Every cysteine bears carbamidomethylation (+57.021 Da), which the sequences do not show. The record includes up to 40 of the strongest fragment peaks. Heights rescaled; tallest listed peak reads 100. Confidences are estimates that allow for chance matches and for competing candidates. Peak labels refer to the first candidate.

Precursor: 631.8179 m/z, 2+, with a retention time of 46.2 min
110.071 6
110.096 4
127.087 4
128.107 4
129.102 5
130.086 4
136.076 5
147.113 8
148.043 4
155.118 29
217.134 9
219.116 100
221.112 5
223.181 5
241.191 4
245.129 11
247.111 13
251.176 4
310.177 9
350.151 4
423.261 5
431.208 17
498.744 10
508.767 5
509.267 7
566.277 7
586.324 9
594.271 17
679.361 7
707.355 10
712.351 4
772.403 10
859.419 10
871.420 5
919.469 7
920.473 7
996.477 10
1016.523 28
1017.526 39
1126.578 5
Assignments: y1 +K at 147.113 | y2 +Y at 310.177 | y3 +L at 423.261 | y4 +Y at 586.324 | y5 +W at 772.403 | y6 +F at 919.469 | y7 +P at 1016.523 | y7^2 at 508.767 | b2 +M(+15.99)V at 247.111 | y1-H2O at 129.102 | y1-NH3 at 130.086 | a2 at 219.116 | internal-PF-CO at 217.134 | internal-PF at 245.129 | internal-WY at 350.151 | internal-PFW at 431.208 | internal-PFWY at 594.271 | internal-PFWYL at 707.355 | imm Y at 136.076 | y6 M+1 at 920.473
Peptide call: M(+15.99)VPFWYLYK
Confidence in the match: 99%
Could also be: -
Mods: oxidation on M1
Error: +0.5 ppm
Explained intensity: 62%
Stretches of unproven order: M1-V2

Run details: The sample was prepared from Prevotella intermedia ATCC 25611 = DSM 20706. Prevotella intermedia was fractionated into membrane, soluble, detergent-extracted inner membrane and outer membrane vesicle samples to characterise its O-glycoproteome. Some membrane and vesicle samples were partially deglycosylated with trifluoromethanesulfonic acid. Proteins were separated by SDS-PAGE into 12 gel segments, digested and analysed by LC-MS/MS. Experimental condition: strain: ATCC 25611. Digestion enzyme: trypsin. Acquisition instrument: Orbitrap Fusion Lumos.